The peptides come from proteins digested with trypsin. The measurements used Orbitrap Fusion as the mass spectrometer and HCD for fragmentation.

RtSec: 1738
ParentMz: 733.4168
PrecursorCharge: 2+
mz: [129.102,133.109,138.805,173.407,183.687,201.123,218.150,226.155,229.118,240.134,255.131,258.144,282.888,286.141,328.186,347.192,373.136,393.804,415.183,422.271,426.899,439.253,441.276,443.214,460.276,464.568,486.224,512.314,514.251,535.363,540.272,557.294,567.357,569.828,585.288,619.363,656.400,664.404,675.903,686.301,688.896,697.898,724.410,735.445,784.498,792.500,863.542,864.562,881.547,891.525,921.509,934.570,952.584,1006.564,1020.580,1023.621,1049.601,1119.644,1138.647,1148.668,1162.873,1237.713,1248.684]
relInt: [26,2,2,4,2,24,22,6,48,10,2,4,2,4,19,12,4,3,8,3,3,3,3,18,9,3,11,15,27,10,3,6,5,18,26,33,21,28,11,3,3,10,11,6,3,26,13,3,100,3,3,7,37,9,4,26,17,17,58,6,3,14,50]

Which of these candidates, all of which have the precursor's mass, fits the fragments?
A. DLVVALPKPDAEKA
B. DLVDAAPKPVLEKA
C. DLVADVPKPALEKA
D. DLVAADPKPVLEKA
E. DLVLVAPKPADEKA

B: DLVDAAPKPVLEKA. Matched b and y ions stand at 12 for A, 24 for B, 16 for C, 19 for D and 13 for E.

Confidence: near certain
Ion assignments: [(881.547, "y8"), (1138.647, "y11"), (1248.684, "b12"), (229.118, "b2"), (952.584, "y9"), (619.363, "y12++"), (664.404, "PKPVLE internal"), (514.251, "b5"), (585.288, "b6"), (1023.621, "y10"), (201.123, "a2"), (218.150, "y2"), (656.400, "y6"), (328.186, "b3"), (443.214, "b4"), (569.828, "y11++"), (1119.644, "b11"), (512.314, "y10++"), (1237.713, "y12"), (863.542, "y8-H2O"), (347.192, "y3"), (675.903, "y13++"), (724.410, "prec-H2O++"), (240.134, "AAP internal"), (535.363, "PKPVL internal"), (1006.564, "b10"), (460.276, "y4"), (934.570, "y9-H2O"), (226.155, "PK internal"), (557.294, "a6"), (286.141, "VDA internal"), (258.144, "EK internal"), (784.498, "y7"), (688.896, "b13++"), (441.276, "y8++"), (439.253, "PVLE internal")]